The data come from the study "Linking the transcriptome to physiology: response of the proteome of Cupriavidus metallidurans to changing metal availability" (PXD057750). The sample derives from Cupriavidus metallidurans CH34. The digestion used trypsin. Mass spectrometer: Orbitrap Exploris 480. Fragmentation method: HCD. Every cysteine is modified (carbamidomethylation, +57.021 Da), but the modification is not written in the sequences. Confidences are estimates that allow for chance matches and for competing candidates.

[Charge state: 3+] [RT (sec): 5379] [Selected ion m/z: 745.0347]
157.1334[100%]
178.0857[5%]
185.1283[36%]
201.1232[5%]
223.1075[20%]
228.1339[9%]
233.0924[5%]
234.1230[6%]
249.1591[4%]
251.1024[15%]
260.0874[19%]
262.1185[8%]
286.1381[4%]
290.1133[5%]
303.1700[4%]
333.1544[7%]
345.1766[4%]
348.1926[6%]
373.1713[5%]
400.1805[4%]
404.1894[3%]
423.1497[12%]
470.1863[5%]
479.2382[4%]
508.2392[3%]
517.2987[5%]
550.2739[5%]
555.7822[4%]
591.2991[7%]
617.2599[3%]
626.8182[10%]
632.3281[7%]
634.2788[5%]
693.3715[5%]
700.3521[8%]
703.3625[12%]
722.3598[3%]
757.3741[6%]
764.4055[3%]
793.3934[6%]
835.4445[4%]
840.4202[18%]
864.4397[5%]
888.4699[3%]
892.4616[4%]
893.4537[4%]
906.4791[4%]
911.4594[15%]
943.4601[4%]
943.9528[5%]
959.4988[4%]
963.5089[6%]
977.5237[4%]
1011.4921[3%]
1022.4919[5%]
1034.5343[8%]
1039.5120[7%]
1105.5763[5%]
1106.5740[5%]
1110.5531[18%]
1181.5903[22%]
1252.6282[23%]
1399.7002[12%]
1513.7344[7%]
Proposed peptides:
* AIYSGDLNFAAAQAHADKLGAE (prob. 99%)
Modified residues: none; Elemental formula: C98H149N27O33; Monoisotopic mass: 2232.0811 Da; Error: +0.5 ppm; Explained intensity: 77%; Cleavages seen: 13 of 21; Protein's organism: Cupriavidus metallidurans
Peak assignments: 157.1334 = a2, 185.1283 = b2, 223.1075 = int. YS-CO, 228.1339 = int. LN, 233.0924 = int. YS-H2O, 234.1230 = int. NF-CO, 251.1024 = int. YS, 260.0874 = int. SGD, 262.1185 = int. NF, 286.1381 = int. GDL, 333.1544 = int. NFA, 348.1926 = b3, 373.1713 = int. SGDL, 400.1805 = int. GDLN, 423.1497 = int. YSGD, 517.2987 = y5, 555.7822 = y11²⁺, 591.2991 = y12²⁺, 626.8182 = y13²⁺, 632.3281 = y6, 700.3521 = y14²⁺, 703.3625 = y7, 757.3741 = y15²⁺, 840.4202 = y8, 893.4537 = y9-H2O, 911.4594 = y9, 943.4601 = y19²⁺, 1022.4919 = y10-NH3, 1039.5120 = y10, 1110.5531 = y11, 1181.5903 = y12, 1252.6282 = y13, 1399.7002 = y14, 1513.7344 = y15